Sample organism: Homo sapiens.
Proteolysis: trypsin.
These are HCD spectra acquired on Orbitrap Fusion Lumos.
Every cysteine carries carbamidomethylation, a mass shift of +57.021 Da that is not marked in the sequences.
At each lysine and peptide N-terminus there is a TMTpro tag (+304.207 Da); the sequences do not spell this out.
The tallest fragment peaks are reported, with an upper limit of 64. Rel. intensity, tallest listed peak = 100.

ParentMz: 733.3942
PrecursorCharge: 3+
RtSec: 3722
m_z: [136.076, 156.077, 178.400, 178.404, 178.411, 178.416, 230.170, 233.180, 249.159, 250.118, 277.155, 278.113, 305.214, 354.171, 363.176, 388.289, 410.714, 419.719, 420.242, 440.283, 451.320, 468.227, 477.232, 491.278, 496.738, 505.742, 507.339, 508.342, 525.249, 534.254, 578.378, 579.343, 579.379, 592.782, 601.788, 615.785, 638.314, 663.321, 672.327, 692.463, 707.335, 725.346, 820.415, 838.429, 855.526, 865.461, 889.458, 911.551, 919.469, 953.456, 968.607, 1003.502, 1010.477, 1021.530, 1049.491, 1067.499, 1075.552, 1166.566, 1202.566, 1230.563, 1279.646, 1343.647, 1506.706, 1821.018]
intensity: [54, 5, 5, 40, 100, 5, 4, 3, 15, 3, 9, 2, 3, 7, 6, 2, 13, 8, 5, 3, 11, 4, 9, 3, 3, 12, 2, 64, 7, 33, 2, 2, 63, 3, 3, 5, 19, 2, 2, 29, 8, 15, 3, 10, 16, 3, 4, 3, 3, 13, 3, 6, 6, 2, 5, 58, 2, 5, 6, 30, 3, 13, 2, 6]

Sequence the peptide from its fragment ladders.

At charge 3+, a precursor m/z of 733.3942 gives a neutral mass of 2197.161 Da.

y series | from C-terminus | start H2O + H+ (19.018):
y1 451.320: +432.302 = K(+304.21)
y2 508.342: +57.022 = G
y3 579.379: +71.037 = A
y4 692.463: +113.084 = L/I
y5 855.526: +163.063 = Y
y6 968.607: +113.081 = L/I
Mass difference, last y ion to MH+: 1229.56 = residues left unassigned

Reading from the N-terminal end, the b series starts at a proton (1.007):
b1 420.242: +419.235 = D with the terminal +304.21
b2 491.278: +71.036 = A
b3 638.314: +147.036 = M(+15.99)
b4 725.346: +87.032 = S
b5 838.429: +113.083 = L/I
b6 953.456: +115.027 = D
b7 1010.477: +57.021 = G
b8 1067.499: +57.022 = G
b9 1230.563: +163.064 = Y
b10 1343.647: +113.084 = L/I
b11 1506.706: +163.059 = Y

The peptide that matches is DAM(ox)SLDGGYLYIAGK, with a calculated mass of 2197.159 Da. Telling L from I takes more than these masses.

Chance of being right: 99%
Matched peaks: 508.342 is y2, 579.379 is y3, 1067.499 is b8, 136.076 is immonium Y, 1230.563 is b9, 692.463 is y4, 638.314 is b3, 855.526 is y5, 725.346 is b4, 249.159 is int YL-CO, 953.456 is b6, 1343.647 is b10, 451.320 is y1, 838.429 is b5, 277.155 is int YL, 707.335 is b4-H2O, 1202.566 is a9, 1010.477 is b7, 1003.502 is b8-CH4SO, 1166.566 is b9-CH4SO, 1049.491 is b8-H2O, 420.242 is b1, 889.458 is b6-CH4SO, 305.214 is tag ion, 1279.646 is b10-CH4SO, 491.278 is b2, 968.607 is y6, 820.415 is b5-H2O, 1506.706 is b11, 278.113 is int GGY